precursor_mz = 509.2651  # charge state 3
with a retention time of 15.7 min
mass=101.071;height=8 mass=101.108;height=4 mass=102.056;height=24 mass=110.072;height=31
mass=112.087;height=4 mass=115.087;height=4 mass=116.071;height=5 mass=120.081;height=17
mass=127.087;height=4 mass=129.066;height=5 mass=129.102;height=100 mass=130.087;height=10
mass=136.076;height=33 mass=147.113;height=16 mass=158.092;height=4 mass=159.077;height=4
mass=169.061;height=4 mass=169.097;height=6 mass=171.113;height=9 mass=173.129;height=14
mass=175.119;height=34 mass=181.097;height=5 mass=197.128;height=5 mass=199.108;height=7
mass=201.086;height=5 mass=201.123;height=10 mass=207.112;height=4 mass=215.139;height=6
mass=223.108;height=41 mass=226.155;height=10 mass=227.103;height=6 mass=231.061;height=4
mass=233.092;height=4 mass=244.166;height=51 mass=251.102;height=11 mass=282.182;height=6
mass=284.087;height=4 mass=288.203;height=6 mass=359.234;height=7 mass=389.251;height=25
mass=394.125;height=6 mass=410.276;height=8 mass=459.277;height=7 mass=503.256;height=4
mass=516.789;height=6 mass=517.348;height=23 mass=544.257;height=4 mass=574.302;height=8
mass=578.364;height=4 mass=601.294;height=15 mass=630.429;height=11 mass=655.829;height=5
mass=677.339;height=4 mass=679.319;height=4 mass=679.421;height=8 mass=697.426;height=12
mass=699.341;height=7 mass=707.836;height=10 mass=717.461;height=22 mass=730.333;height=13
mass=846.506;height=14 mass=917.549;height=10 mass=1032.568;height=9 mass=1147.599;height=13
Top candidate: KSYDDAESLKTLR
Confidence: almost certain
Mass error: -3.2 ppm; Observed mass: 1524.773 Da; Residues the ladder does not order: none
Annotation:
- a1, 101.108
- imm. E, 102.056
- imm. R-NH3, 112.087
- imm. Y, 136.076
- y1-NH3, 158.092
- y1, 175.119
- b3-H2O^2+, 181.097
- b2-NH3, 199.108
- y2, 288.203
- y6^2+, 359.234
- y3, 389.251
- internal-YDD, 394.125
- y8^2+, 459.277
- y9^2+, 516.789
- y4, 517.348
- y10^2+, 574.302
- y5, 630.429
- y11^2+, 655.829
- y12^2+, 699.341
- y6, 717.461
- y7, 846.506
- y8, 917.549
- y9, 1032.568
- y10, 1147.599

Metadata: Organism(s): Homo sapiens. Recorded for this sample: material: peripheral blood mononuclear cells; treatment: untreated control; extract: nuclear proteins; method: Q Exactive LC-MS/MS. The protein sample was treated with trypsin for digestion. MS2 fragmentation method: HCD.